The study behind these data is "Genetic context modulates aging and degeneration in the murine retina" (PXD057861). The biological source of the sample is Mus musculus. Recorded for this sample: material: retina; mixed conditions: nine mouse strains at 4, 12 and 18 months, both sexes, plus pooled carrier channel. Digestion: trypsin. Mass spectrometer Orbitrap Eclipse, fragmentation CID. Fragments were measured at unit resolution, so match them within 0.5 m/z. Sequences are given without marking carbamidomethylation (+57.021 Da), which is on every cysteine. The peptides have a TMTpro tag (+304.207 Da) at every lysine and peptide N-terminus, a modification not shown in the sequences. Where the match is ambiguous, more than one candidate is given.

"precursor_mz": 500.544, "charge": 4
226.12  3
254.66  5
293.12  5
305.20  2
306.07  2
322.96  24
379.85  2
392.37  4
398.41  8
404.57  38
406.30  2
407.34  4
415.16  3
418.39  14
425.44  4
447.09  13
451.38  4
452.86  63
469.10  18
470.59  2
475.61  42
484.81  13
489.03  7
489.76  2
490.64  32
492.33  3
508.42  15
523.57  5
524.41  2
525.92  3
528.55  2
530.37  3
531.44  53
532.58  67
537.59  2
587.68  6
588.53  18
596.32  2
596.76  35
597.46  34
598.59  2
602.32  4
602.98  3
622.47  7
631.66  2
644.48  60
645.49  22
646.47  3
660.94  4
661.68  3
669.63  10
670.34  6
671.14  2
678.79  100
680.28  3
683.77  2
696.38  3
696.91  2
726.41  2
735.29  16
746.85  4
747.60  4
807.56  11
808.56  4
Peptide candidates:
1. IILYENPNFT(-18.01)GK [45%]
2. IILYE(-18.01)NPNFTGK [10%]
The fragments leave the site open.
Ion assignments (top candidate): 678.79 -> y9^2+; 532.58 -> y7^2+; 644.48 -> b3; 531.44 -> b2; 475.61 -> y6^2+; 596.76 -> y8^2+; 322.96 -> b3^2+; 645.49 -> b3 13C; 469.10 -> b5^2+; 735.29 -> y10^2+; 508.42 -> y2; 418.39 -> b1; 807.56 -> b4; 669.63 -> y9-18^2+; 808.56 -> b4 13C; 451.38 -> y1; 525.92 -> b6^2+